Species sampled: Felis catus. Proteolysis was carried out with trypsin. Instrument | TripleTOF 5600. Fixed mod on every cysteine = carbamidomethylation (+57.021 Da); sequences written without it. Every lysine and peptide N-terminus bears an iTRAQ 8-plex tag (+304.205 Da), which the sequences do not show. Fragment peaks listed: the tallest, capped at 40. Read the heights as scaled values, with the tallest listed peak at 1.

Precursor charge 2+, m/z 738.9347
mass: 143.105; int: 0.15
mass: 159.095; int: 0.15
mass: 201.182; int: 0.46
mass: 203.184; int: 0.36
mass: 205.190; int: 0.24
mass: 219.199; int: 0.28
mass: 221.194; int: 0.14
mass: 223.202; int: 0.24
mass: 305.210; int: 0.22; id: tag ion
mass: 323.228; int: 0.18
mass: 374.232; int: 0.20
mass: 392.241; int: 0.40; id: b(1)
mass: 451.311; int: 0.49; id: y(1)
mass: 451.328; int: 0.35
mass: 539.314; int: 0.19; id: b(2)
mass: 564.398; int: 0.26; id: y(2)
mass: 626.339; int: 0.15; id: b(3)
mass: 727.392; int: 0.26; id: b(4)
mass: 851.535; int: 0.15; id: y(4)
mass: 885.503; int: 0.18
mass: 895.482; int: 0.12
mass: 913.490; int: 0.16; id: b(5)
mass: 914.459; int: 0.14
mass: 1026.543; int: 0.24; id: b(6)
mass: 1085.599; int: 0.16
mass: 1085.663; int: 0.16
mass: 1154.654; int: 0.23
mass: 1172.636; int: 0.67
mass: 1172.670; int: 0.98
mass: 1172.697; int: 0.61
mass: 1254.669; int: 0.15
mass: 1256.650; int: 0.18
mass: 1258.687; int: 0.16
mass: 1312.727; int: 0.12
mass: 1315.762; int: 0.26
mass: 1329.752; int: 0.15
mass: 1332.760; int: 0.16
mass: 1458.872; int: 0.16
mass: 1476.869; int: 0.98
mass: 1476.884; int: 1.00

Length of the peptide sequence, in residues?
The peptide has 7 residues.

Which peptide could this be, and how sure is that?
1. SFSTWLK (0.99)

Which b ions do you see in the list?
b1, b2, b3, b4, b5 and b6.